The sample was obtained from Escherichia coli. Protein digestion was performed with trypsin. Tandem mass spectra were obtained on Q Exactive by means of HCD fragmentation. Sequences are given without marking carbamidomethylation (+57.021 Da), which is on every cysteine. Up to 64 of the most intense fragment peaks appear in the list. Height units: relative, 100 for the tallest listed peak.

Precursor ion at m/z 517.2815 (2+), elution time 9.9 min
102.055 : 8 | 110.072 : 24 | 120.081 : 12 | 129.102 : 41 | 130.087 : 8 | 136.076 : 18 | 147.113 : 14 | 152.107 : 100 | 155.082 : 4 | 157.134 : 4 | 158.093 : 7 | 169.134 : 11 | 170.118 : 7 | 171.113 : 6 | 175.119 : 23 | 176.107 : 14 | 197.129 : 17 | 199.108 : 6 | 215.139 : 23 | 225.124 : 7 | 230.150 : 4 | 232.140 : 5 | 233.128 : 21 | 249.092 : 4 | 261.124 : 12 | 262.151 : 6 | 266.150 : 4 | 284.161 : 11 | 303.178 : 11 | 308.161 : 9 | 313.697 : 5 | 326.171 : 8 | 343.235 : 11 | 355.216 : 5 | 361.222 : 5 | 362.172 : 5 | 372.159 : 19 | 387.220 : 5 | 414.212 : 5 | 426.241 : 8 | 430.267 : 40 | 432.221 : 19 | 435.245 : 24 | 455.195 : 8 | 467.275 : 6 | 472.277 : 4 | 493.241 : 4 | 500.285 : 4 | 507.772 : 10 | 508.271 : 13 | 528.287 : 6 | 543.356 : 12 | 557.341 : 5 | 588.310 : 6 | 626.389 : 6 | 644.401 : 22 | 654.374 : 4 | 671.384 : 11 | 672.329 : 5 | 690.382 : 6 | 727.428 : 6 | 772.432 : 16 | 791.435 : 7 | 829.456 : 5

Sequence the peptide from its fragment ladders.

With m/z 517.2815 and charge 2+, the precursor has a neutral mass of 1032.548 Da.

Starting from water plus a proton (19.018), the y series reads from the C-terminus:
y1 147.113: +128.095 = K
y ion 343.235: +196.122 = a gap that could be P + V
y ion 430.267: +87.032 = S
y ion 543.356: +113.089 = L/I
y ion 644.401: +101.045 = T
y ion 791.435: +147.034 = M(+15.99)
MH+ exceeds the last y ion by 242.12, corresponding to a gap that could be E + L/I, or K + N, or N + Q

These singly charged ions give only part of the sequence: <gap 242.12>M(ox)TLS<gap 196.122>K. Each L may be isoleucine.

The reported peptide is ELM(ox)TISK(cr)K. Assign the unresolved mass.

242.12 = EL (calculated 242.127)
196.122 = K(cr) (calculated 196.121)
Peptide mass: 1032.553 Da (calculated).

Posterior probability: 99%
Assignments: 129.10 y1-H2O; 430.27 y3; 215.14 a2; 644.40 y5; 372.16 b3-H2O; 147.11 y1; 543.36 y4; 343.24 y2; 326.17 b3-CH4SO; 102.06 a1; 130.09 y1-NH3; 225.12 b2-H2O; 791.44 y6; 626.39 y5-H2O; 313.70 y5-H2O^2; 362.17 a3; 387.22 y6-H2O^2